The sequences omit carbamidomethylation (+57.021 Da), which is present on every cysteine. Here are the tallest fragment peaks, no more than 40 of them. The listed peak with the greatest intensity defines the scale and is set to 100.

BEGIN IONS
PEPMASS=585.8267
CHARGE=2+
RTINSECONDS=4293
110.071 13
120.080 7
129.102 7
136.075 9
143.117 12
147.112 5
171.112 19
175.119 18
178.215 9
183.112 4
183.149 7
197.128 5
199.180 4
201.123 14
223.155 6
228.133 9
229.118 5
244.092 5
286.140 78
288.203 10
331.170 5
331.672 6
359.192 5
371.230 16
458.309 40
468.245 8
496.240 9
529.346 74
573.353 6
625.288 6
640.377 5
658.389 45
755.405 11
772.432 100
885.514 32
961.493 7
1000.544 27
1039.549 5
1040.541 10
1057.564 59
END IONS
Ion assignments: 175.119 y1, 288.203 y2, 458.309 y4, 529.346 y5, 658.389 y6, 772.432 y7, 885.514 y8, 1000.544 y9, 1057.564 y10, 171.112 b2, 286.140 b3, 640.377 y6-H2O, 755.405 y7-NH3, 1039.549 y10-H2O, 1040.541 y10-NH3, 496.240 b5-NH3, 625.288 b6-NH3, 143.117 a2, 201.123 DL-CO internal, 228.133 LN internal, 229.118 DL internal, 244.092 NE internal
Candidate: LGDLNEAGILR (99%)
Elemental formula: C50H87N15O17; Calculated monoisotopic mass: 1169.6404 Da; Precursor mass error: -1.4 ppm; Bonds covered: 9 of 10; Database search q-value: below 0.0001; Protein's organism: Homo sapiens; Precursor neutral mass: 1169.639 Da; Order not shown by the fragments: G8-I9

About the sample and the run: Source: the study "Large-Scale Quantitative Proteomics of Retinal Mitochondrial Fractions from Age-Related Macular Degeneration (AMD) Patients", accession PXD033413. The biological source of the sample is Homo sapiens. Conditions of this sample: material: retinal pigment epithelium, organelle-enriched fraction; clinical group: no AMD (Minnesota Grading System stage 1). Protein cleavage by trypsin. Spectra from Orbitrap Fusion Lumos.